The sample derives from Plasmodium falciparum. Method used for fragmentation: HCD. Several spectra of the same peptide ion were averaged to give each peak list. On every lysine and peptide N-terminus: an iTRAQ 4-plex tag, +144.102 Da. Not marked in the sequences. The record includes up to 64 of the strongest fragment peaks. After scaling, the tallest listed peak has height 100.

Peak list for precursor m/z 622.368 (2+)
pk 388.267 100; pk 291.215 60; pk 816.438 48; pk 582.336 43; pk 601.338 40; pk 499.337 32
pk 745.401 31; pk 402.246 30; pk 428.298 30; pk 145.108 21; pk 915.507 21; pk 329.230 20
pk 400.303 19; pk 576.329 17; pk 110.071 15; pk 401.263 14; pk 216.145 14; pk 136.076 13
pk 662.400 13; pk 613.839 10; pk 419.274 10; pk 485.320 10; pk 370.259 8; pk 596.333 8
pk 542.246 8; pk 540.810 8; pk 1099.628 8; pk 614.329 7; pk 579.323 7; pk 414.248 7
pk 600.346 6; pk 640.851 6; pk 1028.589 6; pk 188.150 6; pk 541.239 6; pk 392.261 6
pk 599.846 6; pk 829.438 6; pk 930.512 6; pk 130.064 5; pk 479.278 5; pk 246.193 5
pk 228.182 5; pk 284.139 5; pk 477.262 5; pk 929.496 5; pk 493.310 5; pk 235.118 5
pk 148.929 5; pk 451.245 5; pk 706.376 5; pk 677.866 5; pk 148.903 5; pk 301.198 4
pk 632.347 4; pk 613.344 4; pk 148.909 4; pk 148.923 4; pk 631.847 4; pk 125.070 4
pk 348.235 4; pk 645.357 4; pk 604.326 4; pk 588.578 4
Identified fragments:
m/z 136.076: Y immonium
m/z 145.108: intact tag
m/z 188.150: a(1)+
m/z 216.145: b(1)+
m/z 291.215: y(1)+
m/z 329.230: b(2)+
m/z 400.303: a(3)+
m/z 401.263: y(2)-H2O+
m/z 402.246: y(2)-NH3+
m/z 419.274: y(2)+
m/z 428.298: b(3)+
m/z 499.337: b(4)+
m/z 582.336: y(3)+
m/z 662.400: b(5)+
m/z 745.401: y(4)+
m/z 816.438: y(5)+
m/z 915.507: y(6)+
m/z 1028.589: y(7)+
ID: ALVAYYQK
Match confidence: 0.99
Not ruled out: none
Formula: C54[13C]6H94N12[15N]2O14
Calculated mass: 1242.7216 Da
Explained intensity: 51%
Cleavages seen: 7 of 7
Residues whose order the peaks leave open: none